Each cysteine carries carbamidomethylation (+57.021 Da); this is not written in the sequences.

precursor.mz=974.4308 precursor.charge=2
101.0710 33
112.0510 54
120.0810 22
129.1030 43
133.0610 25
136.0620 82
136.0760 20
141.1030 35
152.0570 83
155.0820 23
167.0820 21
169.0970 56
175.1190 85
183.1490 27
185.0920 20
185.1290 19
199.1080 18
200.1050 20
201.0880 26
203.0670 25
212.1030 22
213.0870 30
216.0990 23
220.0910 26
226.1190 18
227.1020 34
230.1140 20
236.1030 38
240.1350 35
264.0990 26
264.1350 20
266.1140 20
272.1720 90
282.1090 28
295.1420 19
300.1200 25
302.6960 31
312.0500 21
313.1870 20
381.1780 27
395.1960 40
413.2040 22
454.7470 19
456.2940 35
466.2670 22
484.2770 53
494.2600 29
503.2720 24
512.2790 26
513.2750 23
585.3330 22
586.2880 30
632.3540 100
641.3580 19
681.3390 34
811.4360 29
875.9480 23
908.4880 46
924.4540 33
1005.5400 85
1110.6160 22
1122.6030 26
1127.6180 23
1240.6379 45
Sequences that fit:
#1 LPDSVPS(+79.97)S(+79.97)PPPEEPLAR, 0.80
#2 LPDS(+79.97)VPSS(+79.97)PPPEEPLAR, 0.15
Protein's organism: Neurospora crassa; Measured neutral mass: 1946.847 Da
Assignments, assuming the first: 175.12 y1 | 183.15 a2 | 282.11 internal PDS-18 | 300.12 internal PDS | 395.20 b4-18 | 413.20 b4 | 454.75 y8^2 | 456.29 y4 | 484.28 a5 | 494.26 b5-18 | 503.27 y9^2 | 512.28 b5 | 585.33 y5 | 811.44 y7 | 908.49 y8 | 1005.54 y9

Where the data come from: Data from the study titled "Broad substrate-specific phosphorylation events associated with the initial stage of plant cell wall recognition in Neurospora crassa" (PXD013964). Origin (species): Neurospora crassa. Sample conditions: strain: FGSC 2489; genotype: wild type; medium: Vogel's salts, pre-grown on 2% sucrose; treatment: D-xylose; dose: 2 mM; time: 2 minute; extract: IMAC phosphopeptide enrichment. Peptides were produced with trypsin as the protease. Mass spectrometer: Q Exactive.